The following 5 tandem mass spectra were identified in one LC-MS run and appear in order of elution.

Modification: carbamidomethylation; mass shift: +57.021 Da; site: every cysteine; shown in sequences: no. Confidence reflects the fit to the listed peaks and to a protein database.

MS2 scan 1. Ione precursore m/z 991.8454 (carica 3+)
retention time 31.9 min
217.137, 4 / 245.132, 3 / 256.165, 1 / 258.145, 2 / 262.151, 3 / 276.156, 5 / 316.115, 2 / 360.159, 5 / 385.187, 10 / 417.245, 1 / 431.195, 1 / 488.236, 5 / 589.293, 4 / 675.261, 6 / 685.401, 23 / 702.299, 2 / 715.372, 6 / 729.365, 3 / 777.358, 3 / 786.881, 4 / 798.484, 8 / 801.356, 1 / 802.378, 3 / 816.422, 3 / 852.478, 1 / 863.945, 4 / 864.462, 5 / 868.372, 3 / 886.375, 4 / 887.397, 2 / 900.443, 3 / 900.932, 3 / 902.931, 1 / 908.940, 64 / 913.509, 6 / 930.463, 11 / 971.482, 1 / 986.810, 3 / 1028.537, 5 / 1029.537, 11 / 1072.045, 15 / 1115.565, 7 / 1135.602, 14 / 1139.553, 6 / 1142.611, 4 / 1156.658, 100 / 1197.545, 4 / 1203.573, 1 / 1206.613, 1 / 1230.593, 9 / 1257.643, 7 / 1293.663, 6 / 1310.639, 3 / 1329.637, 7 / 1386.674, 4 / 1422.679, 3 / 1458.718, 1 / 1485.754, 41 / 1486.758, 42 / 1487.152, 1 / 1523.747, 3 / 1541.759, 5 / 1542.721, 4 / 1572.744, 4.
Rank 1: VAEKYLDIPKMLDAEDIVNTARPDEK
Probability: 90%
Protein: Alpha-actinin-4 (ACTN4, O43707) | Species: Homo sapiens
What each peak is:
y2-H2O 258.145
y2 276.156
int. DAE 316.115
int. MLD 360.159
int. MLDA 431.195
y4 488.236
y6 715.372
y13^2+ 729.365
y14^2+ 786.881
y7 816.422
y16^2+ 908.940
y8 930.463
y9 1029.537
y10 1142.611
y11 1257.643
y12 1386.674
y14 1572.744

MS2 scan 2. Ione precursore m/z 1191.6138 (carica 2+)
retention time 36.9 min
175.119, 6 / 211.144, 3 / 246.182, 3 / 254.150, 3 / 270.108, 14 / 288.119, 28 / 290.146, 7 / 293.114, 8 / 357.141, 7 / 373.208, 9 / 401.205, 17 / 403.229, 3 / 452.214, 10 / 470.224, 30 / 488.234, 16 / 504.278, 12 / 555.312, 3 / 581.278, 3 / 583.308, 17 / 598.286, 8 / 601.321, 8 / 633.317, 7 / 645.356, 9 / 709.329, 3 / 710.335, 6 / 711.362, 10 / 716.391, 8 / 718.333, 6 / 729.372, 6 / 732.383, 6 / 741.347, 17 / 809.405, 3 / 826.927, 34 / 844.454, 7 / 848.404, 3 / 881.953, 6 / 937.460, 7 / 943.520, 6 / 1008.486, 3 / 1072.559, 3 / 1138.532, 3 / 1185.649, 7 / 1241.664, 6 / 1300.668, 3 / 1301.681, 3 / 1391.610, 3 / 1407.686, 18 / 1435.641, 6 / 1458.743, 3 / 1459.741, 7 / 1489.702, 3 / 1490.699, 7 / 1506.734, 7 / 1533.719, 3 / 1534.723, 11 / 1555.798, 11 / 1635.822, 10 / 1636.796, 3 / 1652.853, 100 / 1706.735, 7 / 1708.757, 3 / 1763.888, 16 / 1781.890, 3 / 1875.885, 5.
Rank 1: ATDLSIQPPSADLEVQAGQVDVK selected as M+1
Probability: 90%
Protein: Protein AHNAK2 (AHNAK2, Q8IVF2) | Species: Homo sapiens
What each peak is:
y2 246.182
b3-H2O 270.108
b3 288.119
a4 373.208
b4 401.205
b5-H2O 470.224
b5 488.234
b6-H2O 583.308
b6 601.321
y6 645.356
b7-H2O 711.362
y7 716.391
b7 729.372
b8-NH3 809.405
y16^2+ 826.927
y8 844.454
y17-H2O^2+ 881.953
y9 943.520
y10 1072.559
y11 1185.649
y12 1300.668
y12 M+1 1301.681
y14 1458.743
y14 M+1 1459.741
y15 1555.798
y16-NH3 1635.822
y16 1652.853
y17-NH3 1763.888

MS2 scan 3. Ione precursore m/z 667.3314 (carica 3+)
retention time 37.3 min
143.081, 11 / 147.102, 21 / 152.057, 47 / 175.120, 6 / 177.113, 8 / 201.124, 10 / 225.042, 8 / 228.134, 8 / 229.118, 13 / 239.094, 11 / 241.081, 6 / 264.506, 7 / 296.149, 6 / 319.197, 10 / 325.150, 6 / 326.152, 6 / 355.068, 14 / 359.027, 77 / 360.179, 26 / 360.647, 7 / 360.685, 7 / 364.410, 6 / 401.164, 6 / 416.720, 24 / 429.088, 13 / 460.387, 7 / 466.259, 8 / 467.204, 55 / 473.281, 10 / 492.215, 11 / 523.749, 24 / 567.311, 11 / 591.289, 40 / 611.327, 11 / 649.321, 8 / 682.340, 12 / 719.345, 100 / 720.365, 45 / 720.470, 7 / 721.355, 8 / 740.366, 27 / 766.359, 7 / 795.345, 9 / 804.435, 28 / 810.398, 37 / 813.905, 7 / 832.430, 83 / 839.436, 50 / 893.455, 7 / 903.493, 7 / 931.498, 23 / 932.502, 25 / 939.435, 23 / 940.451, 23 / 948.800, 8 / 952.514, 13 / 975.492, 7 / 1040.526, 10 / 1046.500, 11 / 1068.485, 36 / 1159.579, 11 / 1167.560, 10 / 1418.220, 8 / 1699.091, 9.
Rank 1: RDYGVQLVEEGADTFTAK selected as M+1
Probability: 90%
Protein: Large ribosomal subunit protein uL15m (MRPL15, Q9P015) | Species: Homo sapiens
What each peak is:
y2-NH3 201.124
b5^2+ 296.149
y3 319.197
b6^2+ 360.179
b7^2+ 416.720
y4 466.259
b4 492.215
y5 567.311
b5 591.289
y6 682.340
b6 719.345
a7 804.435
y8 810.398
b7 832.430
b8 931.498
b8 M+1 932.502
y9 939.435
y10 1068.485
y11 1167.560

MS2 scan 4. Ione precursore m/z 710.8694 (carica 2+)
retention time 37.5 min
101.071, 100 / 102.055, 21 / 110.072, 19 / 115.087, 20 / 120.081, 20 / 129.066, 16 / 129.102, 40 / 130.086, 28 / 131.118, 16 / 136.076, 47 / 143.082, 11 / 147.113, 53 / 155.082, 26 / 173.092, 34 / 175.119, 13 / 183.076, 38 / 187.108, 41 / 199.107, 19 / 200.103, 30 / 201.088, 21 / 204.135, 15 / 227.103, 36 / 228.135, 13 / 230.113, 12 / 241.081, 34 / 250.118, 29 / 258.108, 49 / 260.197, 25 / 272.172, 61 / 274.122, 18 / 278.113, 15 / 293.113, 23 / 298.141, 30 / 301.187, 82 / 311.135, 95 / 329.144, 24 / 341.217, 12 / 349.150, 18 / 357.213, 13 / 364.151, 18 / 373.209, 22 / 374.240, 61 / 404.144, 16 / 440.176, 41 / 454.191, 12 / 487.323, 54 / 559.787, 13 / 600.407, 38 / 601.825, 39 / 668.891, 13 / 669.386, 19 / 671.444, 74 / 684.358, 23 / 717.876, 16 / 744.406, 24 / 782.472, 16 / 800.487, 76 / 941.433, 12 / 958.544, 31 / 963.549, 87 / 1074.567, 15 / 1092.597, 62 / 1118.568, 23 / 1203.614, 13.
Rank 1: Q(+0.98)AQEYEALLNIK
Probability: 95%
Next best: QAQ(+0.98)EYEALLNIK [5%]
The peaks do not settle the modification site.
Protein: Keratin, type I cytoskeletal 18 (KRT18, P05783) | Species: Homo sapiens
What each peak is (best match):
imm. Q 101.071
a1 102.055
y1-H2O 129.102
y1-NH3 130.086
imm. Y 136.076
y1 147.113
a2 173.092
b2-H2O 183.076
int. AQ 200.103
b2 201.088
int. LN 228.135
int. QE-CO 230.113
int. QE 258.108
y2 260.197
int. EY 293.113
b3-H2O 311.135
b3 329.144
int. LLN 341.217
y3-NH3 357.213
int. YEA 364.151
y3 374.240
b4-H2O 440.176
y4 487.323
y5 600.407
y10-H2O^2+ 601.825
y6 671.444
y7-H2O 782.472
y7 800.487
y8 963.549
y9 1092.597
y10-NH3 1203.614

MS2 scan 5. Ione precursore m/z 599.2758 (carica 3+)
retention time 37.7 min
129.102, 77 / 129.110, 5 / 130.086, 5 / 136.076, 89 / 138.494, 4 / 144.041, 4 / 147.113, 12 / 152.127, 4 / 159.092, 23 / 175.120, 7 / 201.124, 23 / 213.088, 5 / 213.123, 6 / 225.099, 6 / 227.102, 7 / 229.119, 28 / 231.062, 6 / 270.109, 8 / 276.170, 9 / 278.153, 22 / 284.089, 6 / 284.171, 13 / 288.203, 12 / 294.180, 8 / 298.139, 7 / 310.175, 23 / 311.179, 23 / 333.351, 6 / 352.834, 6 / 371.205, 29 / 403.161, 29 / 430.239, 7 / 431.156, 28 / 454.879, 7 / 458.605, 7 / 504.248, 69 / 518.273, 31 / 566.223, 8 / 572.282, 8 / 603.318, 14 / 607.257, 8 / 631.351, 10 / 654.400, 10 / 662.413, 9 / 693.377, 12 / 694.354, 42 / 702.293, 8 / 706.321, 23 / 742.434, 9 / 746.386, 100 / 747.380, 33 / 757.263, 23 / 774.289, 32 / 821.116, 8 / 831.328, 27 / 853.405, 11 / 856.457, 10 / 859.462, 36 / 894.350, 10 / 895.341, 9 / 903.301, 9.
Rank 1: (+43.01)-KDDEENYLDLFSHK
Probability: 99%
Protein: KH domain-containing, RNA-binding, signal transduction-associated protein 1 (KHDRBS1, Q07666) | Species: Homo sapiens
What each peak is:
y1-H2O 129.102
y1-NH3 130.086
imm. Y 136.076
y1 147.113
b2-NH3 270.109
y2 284.171
y3 371.205
y7^2+ 430.239
y4 518.273
y5 631.351
y6 746.386
b6-NH3 757.263
b6 774.289
y7 859.462

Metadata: The sample under study is from Homo sapiens. Sample conditions: run type: fraction series; strain: MHCC97H; material: cells; health: hepatocellular carcinoma; method: Q Exactive, data-dependent LC-MS/MS; fraction: fraction 1. Fragmentation method: HCD.